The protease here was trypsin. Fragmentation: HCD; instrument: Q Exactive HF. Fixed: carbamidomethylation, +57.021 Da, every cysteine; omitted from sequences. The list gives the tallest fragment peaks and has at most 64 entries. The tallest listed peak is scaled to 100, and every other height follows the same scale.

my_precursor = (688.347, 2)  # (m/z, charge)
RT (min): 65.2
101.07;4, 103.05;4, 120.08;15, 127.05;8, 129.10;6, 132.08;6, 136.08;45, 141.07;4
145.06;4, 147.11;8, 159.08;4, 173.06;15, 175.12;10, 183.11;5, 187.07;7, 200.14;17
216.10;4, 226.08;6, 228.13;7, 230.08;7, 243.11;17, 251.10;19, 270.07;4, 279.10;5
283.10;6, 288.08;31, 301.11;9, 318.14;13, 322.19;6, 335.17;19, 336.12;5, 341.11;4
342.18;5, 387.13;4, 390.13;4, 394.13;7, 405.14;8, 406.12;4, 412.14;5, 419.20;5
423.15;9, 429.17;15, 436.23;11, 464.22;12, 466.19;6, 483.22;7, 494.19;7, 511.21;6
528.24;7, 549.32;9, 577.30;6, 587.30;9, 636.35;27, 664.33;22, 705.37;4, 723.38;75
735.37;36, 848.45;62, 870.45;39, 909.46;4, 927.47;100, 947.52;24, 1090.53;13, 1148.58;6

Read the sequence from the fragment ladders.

The precursor's neutral mass is 1374.679 Da, given m/z 688.347 and charge 2+.

Reading from the C-terminal end, the y series starts at water plus a proton (19.018):
y1 147.11: +128.09 = K
y3 335.17: +188.06 = a gap that may be G + M, or S + T (this step gives no order)
y4 464.22: +129.05 = E
y5 577.30: +113.08 = L/I
y6 664.33: +87.03 = S
y7 735.37: +71.04 = A
y8 848.45: +113.08 = L/I
y9 947.52: +99.07 = V
Last y ion to MH+: 428.17 = unidentified residues

Series: b; read from: N-terminus; start: a proton (1.007):
b(n) 187.07: +186.06 = a gap that may be W, or A + D, or E + G (this step gives no order)
b(n) 301.11: +114.04 = N
b(n) 429.17: +128.06 = Q
b(n) 528.24: +99.07 = V

Partial sequence: (186.06 Da)NQVLASLE(188.06 Da)K. Leu and Ile weigh the same, so both are written L.

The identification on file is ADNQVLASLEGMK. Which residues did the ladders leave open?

- AD: calculated 186.064, observed 186.06
- GM: calculated 188.062, observed 188.06
Peptide mass: 1374.681 Da (calculated).

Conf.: very high
Peak assignments: 147.11 -> y1 | 335.17 -> y3 | 464.22 -> y4 | 577.30 -> y5 | 664.33 -> y6 | 735.37 -> y7 | 848.45 -> y8 | 947.52 -> y9 | 187.07 -> b2 | 301.11 -> b3 | 429.17 -> b4 | 528.24 -> b5 | 129.10 -> y1-H2O | 283.10 -> b3-H2O | 511.21 -> b5-NH3 | 159.08 -> a2 | 342.18 -> int NQV | 101.07 -> Imm-Q